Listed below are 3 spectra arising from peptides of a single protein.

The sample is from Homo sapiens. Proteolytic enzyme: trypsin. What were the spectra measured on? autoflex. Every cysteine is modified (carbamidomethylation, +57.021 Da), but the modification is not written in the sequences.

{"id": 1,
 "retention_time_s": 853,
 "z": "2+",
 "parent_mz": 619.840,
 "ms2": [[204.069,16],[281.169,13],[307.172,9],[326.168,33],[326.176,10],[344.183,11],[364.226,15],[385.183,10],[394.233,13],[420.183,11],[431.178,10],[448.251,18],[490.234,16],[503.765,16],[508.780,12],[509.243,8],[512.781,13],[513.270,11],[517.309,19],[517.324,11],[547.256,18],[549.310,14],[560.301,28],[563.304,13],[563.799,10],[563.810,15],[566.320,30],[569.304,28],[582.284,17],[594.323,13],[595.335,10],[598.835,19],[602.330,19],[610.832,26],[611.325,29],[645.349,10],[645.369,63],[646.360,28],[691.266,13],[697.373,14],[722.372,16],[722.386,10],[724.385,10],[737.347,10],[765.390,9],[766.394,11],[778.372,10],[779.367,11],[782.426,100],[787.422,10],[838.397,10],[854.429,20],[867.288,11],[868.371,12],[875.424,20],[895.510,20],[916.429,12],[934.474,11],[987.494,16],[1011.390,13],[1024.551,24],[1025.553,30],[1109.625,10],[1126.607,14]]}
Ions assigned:
  782.43 y6
  645.37 y5
  326.17 b3-H2O
  1025.55 y8 isotope
  611.33 prec-NH3^2
  610.83 prec-H2O^2
  1024.55 y8
  895.51 y7
  517.31 y4
  563.81 y9^2 isotope
  594.32 b5
  563.30 y9^2
  512.78 y8^2
  344.18 b3
  934.47 b8-NH3
  722.39 b6
  765.39 y6-NH3
Proposed peptides: {"LTELHQQTIR": 0.99}

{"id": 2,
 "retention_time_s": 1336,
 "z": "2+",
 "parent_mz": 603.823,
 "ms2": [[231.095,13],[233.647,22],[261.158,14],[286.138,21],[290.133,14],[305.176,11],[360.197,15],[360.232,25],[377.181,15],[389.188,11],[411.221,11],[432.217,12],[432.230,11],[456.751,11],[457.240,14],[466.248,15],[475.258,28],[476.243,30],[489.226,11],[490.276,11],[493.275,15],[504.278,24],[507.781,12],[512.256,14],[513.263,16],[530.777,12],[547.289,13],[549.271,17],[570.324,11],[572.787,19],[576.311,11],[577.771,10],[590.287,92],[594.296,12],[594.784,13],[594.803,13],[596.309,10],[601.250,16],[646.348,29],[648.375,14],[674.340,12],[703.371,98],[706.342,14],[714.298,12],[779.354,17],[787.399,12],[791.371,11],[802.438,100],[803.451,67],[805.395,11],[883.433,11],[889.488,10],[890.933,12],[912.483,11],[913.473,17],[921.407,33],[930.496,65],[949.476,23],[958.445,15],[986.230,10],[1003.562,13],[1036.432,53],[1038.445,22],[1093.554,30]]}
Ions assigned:
  802.44 y7
  703.37 y6
  590.29 y5
  930.50 y8
  1093.55 y9
  475.26 y4
  360.23 y3
  504.28 b4
  913.47 y8-NH3
  457.24 y8-NH3^2
  547.29 y9^2
  912.48 y8-H2O
  456.75 y8-H2O^2
Proposed peptides: {"LYQVLDDGKR": 0.99}

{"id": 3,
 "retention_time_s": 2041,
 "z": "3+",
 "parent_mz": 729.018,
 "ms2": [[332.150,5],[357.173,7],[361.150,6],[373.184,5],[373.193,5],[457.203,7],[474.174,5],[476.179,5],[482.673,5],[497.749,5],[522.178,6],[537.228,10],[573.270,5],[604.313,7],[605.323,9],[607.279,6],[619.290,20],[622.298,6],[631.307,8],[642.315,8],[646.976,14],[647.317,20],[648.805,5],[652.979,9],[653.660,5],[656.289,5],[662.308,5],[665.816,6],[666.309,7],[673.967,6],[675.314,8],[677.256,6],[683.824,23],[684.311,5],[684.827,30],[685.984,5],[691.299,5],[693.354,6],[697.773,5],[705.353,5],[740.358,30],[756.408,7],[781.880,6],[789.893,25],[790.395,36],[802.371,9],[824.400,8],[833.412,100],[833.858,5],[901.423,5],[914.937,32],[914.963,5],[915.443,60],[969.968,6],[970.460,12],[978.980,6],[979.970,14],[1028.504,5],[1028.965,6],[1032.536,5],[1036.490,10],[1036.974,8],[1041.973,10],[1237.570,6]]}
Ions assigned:
  833.41 y15^2
  915.44 y16^2 isotope
  790.40 y14^2 isotope
  914.94 y16^2
  740.36 y13^2
  789.89 y14^2
  683.82 y12^2
  619.29 y11^2
  970.46 y17-NH3^2
  1036.49 y18^2
  652.98 y17^3
  675.31 y12-NH3^2
  824.40 y15-H2O^2
  357.17 b3
  756.41 y6
  1237.57 y11
  978.98 y17^2
  969.97 y17-H2O^2
  607.28 b5
  497.75 y8^2
  656.29 b12-NH3^2
Proposed peptides: {"LDQYSVLEGDAHTHETTLR": 0.99}

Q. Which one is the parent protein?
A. Nesprin-1 (SYNE1, Q8NF91).